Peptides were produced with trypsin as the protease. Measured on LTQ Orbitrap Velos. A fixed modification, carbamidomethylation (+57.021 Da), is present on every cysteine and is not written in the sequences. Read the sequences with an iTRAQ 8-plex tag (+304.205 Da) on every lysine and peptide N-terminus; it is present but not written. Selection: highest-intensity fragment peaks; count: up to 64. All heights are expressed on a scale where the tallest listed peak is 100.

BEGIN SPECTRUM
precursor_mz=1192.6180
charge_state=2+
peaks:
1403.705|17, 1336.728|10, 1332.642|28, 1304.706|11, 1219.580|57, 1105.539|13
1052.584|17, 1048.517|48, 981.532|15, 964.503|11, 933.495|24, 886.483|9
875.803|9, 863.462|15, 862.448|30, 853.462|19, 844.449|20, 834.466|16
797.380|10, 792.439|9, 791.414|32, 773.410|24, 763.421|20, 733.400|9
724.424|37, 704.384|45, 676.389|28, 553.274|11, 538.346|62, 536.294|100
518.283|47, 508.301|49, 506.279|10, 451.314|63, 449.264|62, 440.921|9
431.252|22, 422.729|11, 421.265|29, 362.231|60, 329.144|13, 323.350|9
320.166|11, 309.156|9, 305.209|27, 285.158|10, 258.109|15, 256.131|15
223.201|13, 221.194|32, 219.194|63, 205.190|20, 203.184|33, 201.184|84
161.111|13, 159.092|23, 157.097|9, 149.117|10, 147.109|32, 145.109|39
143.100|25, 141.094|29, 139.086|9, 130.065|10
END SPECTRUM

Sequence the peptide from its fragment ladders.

The neutral mass calculated from the precursor m/z 1192.6180 and charge 2+ is 2383.221 Da.

The y ions, taken from the C-terminus, build up from water plus a proton (19.018):
y1 451.314: +432.296 = K(+304.21)
y2 538.346: +87.032 = S
y3 724.424: +186.078 = W
y4 853.462: +129.038 = E
y5 981.532: +128.070 = Q
y 1336.728: +355.196 = a gap (residues unknown)
Remaining mass between the last y ion and MH+: 1047.50 = a gap (residues unknown)

b ions in order from the N-terminus, measured from a proton (1.007):
b1 362.231: +361.224 = G with the terminal +304.21
b2 449.264: +87.033 = S
b3 536.294: +87.030 = S
b5 704.384: +168.090 = a gap, perhaps A + P
b6 791.414: +87.030 = S
b7 862.448: +71.034 = A
b8 933.495: +71.047 = A
b9 1048.517: +115.022 = D
b10 1105.539: +57.022 = G
b11 1219.580: +114.041 = N
b13 1403.705: +184.125 = a gap, perhaps A + L/I

Putting the steps together: GSS(168.090 Da)SAADGN(184.125 Da)QEWSK. This is not a full sequence.

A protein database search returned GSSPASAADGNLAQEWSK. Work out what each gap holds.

- PA: calculated 168.090, observed 168.090
- LA: calculated 184.121, observed 184.125
Peptide mass: 2383.223 Da (calculated).

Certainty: confident
Peak labels:
451.314  y1 +K
538.346  y2 +S
724.424  y3 +W
853.462  y4 +E
981.532  y5 +Q
1336.728  y9
362.231  b1 +G
449.264  b2 +S
536.294  b3 +S
704.384  b5 +PA
791.414  b6 +S
862.448  b7 +A
933.495  b8 +A
1048.517  b9 +D
1105.539  b10 +G
1219.580  b11 +N
1332.642  b12 +L
1403.705  b13 +A
964.503  y5-NH3
431.252  b2-H2O
518.283  b3-H2O
773.410  b6-H2O
844.449  b7-H2O
421.265  a2
508.301  a3
676.389  a5
763.421  a6
258.109  internal-QE
329.144  internal-AQE
159.092  immonium W
305.209  intact tag